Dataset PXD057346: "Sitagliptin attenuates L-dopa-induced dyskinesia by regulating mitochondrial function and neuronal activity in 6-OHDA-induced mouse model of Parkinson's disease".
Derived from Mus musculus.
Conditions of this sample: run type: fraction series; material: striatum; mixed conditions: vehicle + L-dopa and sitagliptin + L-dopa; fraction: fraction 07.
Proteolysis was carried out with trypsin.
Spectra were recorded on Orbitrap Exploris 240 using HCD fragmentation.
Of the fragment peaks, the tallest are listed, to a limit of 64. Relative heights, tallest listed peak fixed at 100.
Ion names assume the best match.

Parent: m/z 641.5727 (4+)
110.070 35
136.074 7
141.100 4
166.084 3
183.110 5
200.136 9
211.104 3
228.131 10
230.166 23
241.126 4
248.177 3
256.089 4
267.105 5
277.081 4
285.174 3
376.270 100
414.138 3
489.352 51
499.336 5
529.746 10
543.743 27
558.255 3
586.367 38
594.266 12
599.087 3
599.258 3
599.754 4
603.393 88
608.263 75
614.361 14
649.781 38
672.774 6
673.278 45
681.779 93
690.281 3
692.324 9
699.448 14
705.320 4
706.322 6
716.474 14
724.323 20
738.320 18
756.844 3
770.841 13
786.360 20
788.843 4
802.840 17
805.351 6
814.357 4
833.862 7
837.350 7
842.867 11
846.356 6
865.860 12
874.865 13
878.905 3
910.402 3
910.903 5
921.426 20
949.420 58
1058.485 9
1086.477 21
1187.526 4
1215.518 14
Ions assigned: 376.270 -> y1 | 489.352 -> y2 | 603.393 -> y3 | 716.474 -> y4 | 558.255 -> b5 | 673.278 -> b6 | 786.360 -> b7 | 949.420 -> b8 | 1086.477 -> b9 | 543.743 -> b9++ | 1215.518 -> b10 | 608.263 -> b10++ | 681.779 -> b11++ | 738.320 -> b12++ | 802.840 -> b13++ | 846.356 -> b14++ | 874.865 -> b15++ | 586.367 -> y3-NH3 | 699.448 -> y4-NH3 | 241.126 -> b2-NH3 | 599.258 -> b10-H2O++ | 599.754 -> b10-NH3++ | 672.774 -> b11-H2O++ | 837.350 -> b14-H2O++ | 865.860 -> b15-H2O++ | 921.426 -> a8 | 1058.485 -> a9 | 1187.526 -> a10 | 200.136 -> int. IN-CO | 228.131 -> int. IN | 267.105 -> int. HE | 277.081 -> int. EM[Oxidation] | 414.138 -> int. HEM[Oxidation] | 110.070 -> imm(H) | 136.074 -> imm(Y) | 230.166 -> cleaved tag
Likeliest peptide: TREGNDLYHEM[Oxidation]IESGVINLK[TMT6plex]
Chance of being right: 0.99
Modified residues: oxidation on M11 and a TMT 6/10/11-plex tag on K20
Elemental formula: C107[13C]4H180N29[15N]O37S
Calculated monoisotopic mass: 2562.2951 Da
Bond coverage: 15 of 19
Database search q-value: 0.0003
Precursor neutral mass: 2562.262 Da